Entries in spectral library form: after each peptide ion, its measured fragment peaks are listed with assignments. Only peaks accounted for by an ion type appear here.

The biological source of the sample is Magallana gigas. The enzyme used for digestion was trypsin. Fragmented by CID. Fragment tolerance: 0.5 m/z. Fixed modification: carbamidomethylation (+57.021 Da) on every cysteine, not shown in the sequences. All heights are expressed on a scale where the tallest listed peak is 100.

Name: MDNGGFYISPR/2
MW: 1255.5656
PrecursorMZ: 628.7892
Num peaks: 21
272.25 22 y2
359.30 100 y3
360.27 12 y3 M+1
472.38 43 y4
505.90 27 y9^2
619.67 91 precursor-H2O^2
635.36 51 y5
636.35 14 y5 M+1
768.30 15 b7-NH3
782.45 18 y6
785.38 13 b7
839.47 25 y7
880.34 12 b8-H2O
881.33 38 b8-NH3
882.39 14 b8-NH3 M+1
896.46 20 y8
898.38 26 b8
899.49 12 b8 M+1
968.43 23 b9-NH3
1010.47 20 y9
1011.45 14 y9 M+1
Confidence: 99%

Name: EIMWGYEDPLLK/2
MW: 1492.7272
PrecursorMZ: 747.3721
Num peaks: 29
374.23 7 b3
470.34 16 y4
532.19 5 a4
542.18 12 b4-H2O
585.33 13 y5
586.38 6 y5 M+1
599.24 12 b5-H2O
617.33 8 b5
626.38 33 y10^2
696.38 4 y6-H2O
714.43 29 y6
715.47 8 y6 M+1
738.47 18 precursor-H2O^2
762.32 4 b6-H2O
780.34 8 b6
877.46 23 y7
878.43 4 y7 M+1
909.39 5 b7
916.54 4 y8-H2O
934.44 100 y8
935.51 24 y8 M+1
1006.44 5 b8-H2O
1024.37 8 b8
1025.32 4 b8 M+1
1120.51 38 y9
1121.51 12 b9
1251.55 12 y10
1252.54 6 y10 M+1
1347.60 5 b11
Confidence: 99%